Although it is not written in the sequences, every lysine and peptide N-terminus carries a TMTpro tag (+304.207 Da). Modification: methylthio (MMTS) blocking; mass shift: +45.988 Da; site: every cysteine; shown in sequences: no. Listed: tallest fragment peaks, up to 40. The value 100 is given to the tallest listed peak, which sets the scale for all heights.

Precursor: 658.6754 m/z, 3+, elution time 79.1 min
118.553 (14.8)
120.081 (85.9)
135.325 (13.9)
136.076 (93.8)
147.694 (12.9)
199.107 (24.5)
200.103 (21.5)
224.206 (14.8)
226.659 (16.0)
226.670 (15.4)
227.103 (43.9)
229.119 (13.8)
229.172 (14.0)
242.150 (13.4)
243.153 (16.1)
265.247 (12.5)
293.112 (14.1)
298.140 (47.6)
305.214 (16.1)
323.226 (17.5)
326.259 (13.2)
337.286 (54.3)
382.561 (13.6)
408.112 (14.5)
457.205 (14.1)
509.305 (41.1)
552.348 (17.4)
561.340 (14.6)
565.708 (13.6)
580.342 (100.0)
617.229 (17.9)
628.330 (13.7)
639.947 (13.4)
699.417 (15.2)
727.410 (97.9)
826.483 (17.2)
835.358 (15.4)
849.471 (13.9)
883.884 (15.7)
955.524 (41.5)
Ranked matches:
  GFAFVEYEVPEAAQL [0.65]
Interpreted peaks: 120.081: imm(F); 136.076: imm(Y); 199.107: internal PE-CO; 200.103: internal AQ; 227.103: internal PE; 229.119: internal VE; 242.150: y2-H2O; 293.112: internal EY; 298.140: internal PEA; 305.214: whole tag; 509.305: b2; 552.348: a3; 580.342: b3; 628.330: y6; 699.417: a4; 727.410: b4; 826.483: b5; 955.524: b6

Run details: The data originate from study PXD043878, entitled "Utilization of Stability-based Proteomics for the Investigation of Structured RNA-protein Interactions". Taxonomy: Homo sapiens. LNCaP nuclear lysates treated with RNA ligands; SPROX, TPP or triple helix pulldown; iFASP digestion, TMT 16-plex labelling, offline C18 cleanup; LC-MS/MS on Orbitrap Exploris 480. Experimental condition: strain: LNCaP; material: nuclear lysate. The proteins had been digested by trypsin. Acquisition: HCD on Orbitrap Exploris 480.